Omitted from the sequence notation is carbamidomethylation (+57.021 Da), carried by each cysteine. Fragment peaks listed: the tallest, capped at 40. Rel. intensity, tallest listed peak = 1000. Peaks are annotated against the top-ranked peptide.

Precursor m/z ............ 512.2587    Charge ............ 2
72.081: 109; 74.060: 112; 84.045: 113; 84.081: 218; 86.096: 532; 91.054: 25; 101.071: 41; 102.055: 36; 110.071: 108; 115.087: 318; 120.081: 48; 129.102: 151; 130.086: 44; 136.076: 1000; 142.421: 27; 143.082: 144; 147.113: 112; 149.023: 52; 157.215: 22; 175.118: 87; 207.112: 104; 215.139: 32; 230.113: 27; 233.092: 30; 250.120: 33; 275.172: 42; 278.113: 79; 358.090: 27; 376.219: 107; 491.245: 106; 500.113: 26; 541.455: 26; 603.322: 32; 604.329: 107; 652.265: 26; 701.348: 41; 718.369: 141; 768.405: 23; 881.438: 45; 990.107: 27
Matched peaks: y1 147.113, y2 275.172, y3 376.219, y4 491.245, y5 604.329, y6 718.369, y7 881.438, b2 143.082, y1-H2O 129.102, y1-NH3 130.086, y6-NH3 701.348, a2 115.087, internal-TQ 230.113, internal-YN-CO 250.120, internal-YN 278.113, imm T 74.060, imm Q-NH3 84.045, imm K-NH3 84.081, imm L/I 86.096, imm Q 101.071, imm Y 136.076
Candidates, best first:
1. AAYNLDTQK - secure
PTMs: none | Formula: C44H70N12O16 | Monoisotopic mass: 1022.5033 Da | Error: -0.4 ppm | Matched intensity: 80% | Protein: Superoxide dismutase [Fe] (sodB, P43312) | Organism: Helicobacter pylori | Measured neutral mass: 1022.503 Da | Cleavage: one end was not made by the enzyme | Stretches of unproven order: none

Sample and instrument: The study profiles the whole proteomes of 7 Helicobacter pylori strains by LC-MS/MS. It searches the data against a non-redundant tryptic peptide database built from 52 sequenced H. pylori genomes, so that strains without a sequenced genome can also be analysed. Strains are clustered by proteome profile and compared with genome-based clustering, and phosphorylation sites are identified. Sample conditions: organism: Helicobacter pylori. Enzyme used for proteolysis: trypsin.